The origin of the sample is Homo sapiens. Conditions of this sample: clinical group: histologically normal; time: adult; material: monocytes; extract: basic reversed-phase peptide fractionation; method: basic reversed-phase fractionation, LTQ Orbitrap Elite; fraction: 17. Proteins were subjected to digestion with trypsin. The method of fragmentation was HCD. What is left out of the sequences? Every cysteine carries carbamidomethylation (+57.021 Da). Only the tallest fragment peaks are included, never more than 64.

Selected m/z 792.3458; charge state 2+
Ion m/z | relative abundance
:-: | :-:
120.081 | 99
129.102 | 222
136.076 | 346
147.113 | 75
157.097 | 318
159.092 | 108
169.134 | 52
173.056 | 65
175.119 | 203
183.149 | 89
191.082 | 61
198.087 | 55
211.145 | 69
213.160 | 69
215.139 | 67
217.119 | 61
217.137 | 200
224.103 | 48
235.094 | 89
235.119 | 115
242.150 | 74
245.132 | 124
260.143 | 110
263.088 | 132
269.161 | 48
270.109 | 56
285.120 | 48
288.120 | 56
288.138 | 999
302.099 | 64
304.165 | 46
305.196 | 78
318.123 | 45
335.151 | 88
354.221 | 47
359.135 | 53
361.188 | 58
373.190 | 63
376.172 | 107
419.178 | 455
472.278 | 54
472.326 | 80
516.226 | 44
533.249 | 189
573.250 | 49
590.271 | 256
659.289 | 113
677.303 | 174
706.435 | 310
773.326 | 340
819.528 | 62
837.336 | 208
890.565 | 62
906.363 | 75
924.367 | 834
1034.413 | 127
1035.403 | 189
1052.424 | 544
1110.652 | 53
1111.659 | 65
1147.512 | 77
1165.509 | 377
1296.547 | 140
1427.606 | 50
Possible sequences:
1) [Carbamyl]-LMMLQSCSGPTCR - 0.99
Chemical formula: C61H106N20O21S4; Precursor mass error: +2.9 ppm; Matched intensity: 68%; Cleavages seen: 11 of 12; Protein: N-acetylglucosamine-6-sulfatase (GNS, P15586); Residues: 507-519; Species: Homo sapiens; Neutral mass: 1582.677 Da
Peak assignments: 129.102 a1, 157.097 b1, 175.119 y1, 217.137 internal ML-CO, 235.094 internal MM-CO, 242.150 internal LQ, 245.132 internal ML, 260.143 a2, 263.088 internal MM, 288.138 b2, 318.123 y2-NH3, 335.151 y2, 373.190 internal MLQ, 376.172 internal MML, 419.178 b3, 516.226 y4-NH3, 533.249 y4, 573.250 y5-NH3, 590.271 y5, 659.289 y6-H2O, 677.303 y6, 837.336 y7, 906.363 y8-H2O, 924.367 y8, 1034.413 b9-NH3, 1035.403 y9-NH3, 1052.424 y9, 1165.509 y10, 1296.547 y11